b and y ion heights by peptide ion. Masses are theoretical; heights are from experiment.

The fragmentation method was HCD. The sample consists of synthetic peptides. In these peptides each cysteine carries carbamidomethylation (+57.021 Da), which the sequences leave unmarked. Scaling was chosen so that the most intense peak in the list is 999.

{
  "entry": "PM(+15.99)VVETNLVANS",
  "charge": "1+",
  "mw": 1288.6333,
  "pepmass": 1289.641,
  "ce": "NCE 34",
  "peak_list": [[245.095, 929, "b2"], [344.164, 999, "b3"], [443.232, 559, "b4"], [572.275, 270, "b5"], [673.323, 90, "b6"], [787.365, 280, "b7"], [900.450, 200, "b8"]]
}

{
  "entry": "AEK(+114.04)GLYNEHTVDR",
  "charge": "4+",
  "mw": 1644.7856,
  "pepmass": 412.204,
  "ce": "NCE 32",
  "peak_list": [[175.119, 779, "y1"], [201.087, 360, "b2"], [222.116, 40, "b3²⁺"], [290.146, 150, "y2"], [314.164, 350, "y5²⁺"], [378.685, 90, "y6²⁺"], [389.214, 250, "y3"], [435.707, 490, "y7²⁺"], [443.225, 90, "b3"], [490.262, 999, "y4"], [500.246, 150, "b4"], [517.239, 819, "y8²⁺"], [573.781, 120, "y9²⁺"], [602.291, 440, "y10²⁺"], [613.330, 70, "b5"], [627.321, 639, "y5"], [756.363, 320, "y6"], [870.406, 270, "y7"], [1033.470, 130, "y8"]]
}

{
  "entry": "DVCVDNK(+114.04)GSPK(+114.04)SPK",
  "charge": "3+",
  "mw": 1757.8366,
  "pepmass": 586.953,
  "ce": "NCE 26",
  "peak_list": [[215.103, 170, "b2"], [244.166, 40, "y2"], [331.198, 50, "y3"], [335.698, 90, "y5²⁺"], [375.133, 140, "b3"], [379.214, 20, "y6²⁺"], [473.208, 10, "b7²⁺"], [474.202, 20, "b4"], [528.793, 30, "y8²⁺"], [573.336, 10, "y4"], [585.815, 50, "y9²⁺"], [643.328, 200, "y10²⁺"], [670.388, 230, "y5"], [692.863, 300, "y11²⁺"], [757.420, 40, "y6"], [772.878, 999, "y12²⁺"], [814.442, 130, "y7"]]
}

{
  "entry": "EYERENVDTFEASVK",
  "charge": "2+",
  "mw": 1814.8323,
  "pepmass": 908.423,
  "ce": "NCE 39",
  "peak_list": [[147.113, 749, "y1"], [246.181, 230, "y2"], [293.113, 110, "b2"], [333.213, 210, "y3"], [404.250, 130, "y4"], [568.746, 50, "b9²⁺"], [578.257, 60, "b4"], [707.299, 50, "b5"], [821.342, 200, "b6"], [920.411, 110, "b7"], [1035.438, 999, "b8"], [1136.485, 370, "b9"], [1283.554, 120, "b10"], [1412.596, 160, "b11"]]
}

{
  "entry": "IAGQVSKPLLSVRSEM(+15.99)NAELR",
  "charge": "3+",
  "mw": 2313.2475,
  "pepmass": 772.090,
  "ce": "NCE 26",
  "peak_list": [[185.128, 143, "b2"], [288.203, 285, "y2"], [370.208, 285, "b4"], [815.933, 856, "y14²⁺"], [879.980, 143, "y15²⁺"], [923.496, 999, "y16²⁺"], [973.030, 428, "y17²⁺"], [1014.033, 285, "b19²⁺"], [1065.570, 285, "y19²⁺"]]
}

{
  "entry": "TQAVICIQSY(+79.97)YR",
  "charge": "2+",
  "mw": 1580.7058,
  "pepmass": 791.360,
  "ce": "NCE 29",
  "peak_list": [[175.119, 110, "y1"], [230.114, 559, "b2"], [301.151, 829, "b3"], [400.219, 360, "b4"], [513.303, 50, "b5"], [535.212, 30, "y7²⁺"], [581.212, 80, "y3"], [668.244, 280, "y4"], [673.334, 30, "b6"], [796.303, 110, "y5"], [909.387, 260, "y6"], [1069.417, 729, "y7"], [1182.501, 999, "y8"], [1281.570, 350, "y9"], [1352.607, 480, "y10"]]
}

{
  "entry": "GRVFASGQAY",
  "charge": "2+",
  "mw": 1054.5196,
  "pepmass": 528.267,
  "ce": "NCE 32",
  "peak_list": [[182.081, 869, "y1"], [214.130, 30, "b2"], [253.118, 330, "y2"], [309.672, 20, "b6²⁺"], [313.198, 20, "b3"], [338.182, 60, "b7²⁺"], [402.212, 40, "b8²⁺"], [437.730, 70, "b9²⁺"], [460.267, 100, "b4"], [531.304, 220, "b5"], [618.336, 310, "b6"], [675.357, 300, "b7"], [803.416, 999, "b8"], [874.453, 390, "b9"]]
}